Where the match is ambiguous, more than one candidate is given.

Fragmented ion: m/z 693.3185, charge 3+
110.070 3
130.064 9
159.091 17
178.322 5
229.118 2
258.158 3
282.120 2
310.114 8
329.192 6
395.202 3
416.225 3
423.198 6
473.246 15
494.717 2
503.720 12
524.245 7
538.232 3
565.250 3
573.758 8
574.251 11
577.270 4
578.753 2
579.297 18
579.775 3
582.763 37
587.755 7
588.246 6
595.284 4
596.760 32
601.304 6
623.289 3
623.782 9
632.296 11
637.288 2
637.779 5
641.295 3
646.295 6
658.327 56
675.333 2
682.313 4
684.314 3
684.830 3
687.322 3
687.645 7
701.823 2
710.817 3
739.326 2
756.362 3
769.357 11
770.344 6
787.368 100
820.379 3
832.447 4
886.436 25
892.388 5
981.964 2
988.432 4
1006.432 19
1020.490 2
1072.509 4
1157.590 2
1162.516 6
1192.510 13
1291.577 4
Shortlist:
1. DGHLTASGH(+15.99)NWVEGQGSGPR	0.70
2. another sequence or form	0.30
Precursor neutral mass: 2076.934 Da
Fragment matches:
ion	m/z
immonium H	110.070
immonium W	159.091
VE internal	229.118
a3	282.120
b3	310.114
y3	329.192
a4	395.202
y4	416.225
b4	423.198
y5	473.246
b10-H2O^2+	494.717
b10^2+	503.720
b5	524.245
b6-H2O	577.270
b11-H2O^2+	587.755
b11-NH3^2+	588.246
b6	595.284
b11^2+	596.760
y6	601.304
b12-H2O^2+	637.288
b12-NH3^2+	637.779
y7-NH3	641.295
b12^2+	646.295
y7	658.327
b7	682.313
precursor-H2O^3+	687.322
precursor-NH3^3+	687.645
b13^2+	710.817
y8-H2O	769.357
y8-NH3	770.344
y8	787.368
y9	886.436
b9	892.388
y19^2+	981.964
b10	1006.432
y10	1072.509
b11	1192.510
b12	1291.577

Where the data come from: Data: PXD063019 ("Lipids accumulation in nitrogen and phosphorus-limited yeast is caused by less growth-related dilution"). Organisms in this study: Yarrowia lipolytica and Rhodotorula toruloides. Experimental condition: strain: IFO0880; material: cells; method: label-free data-dependent acquisition, Orbitrap Fusion Lumos. Proteins were digested with trypsin. Fragment ions were generated by HCD.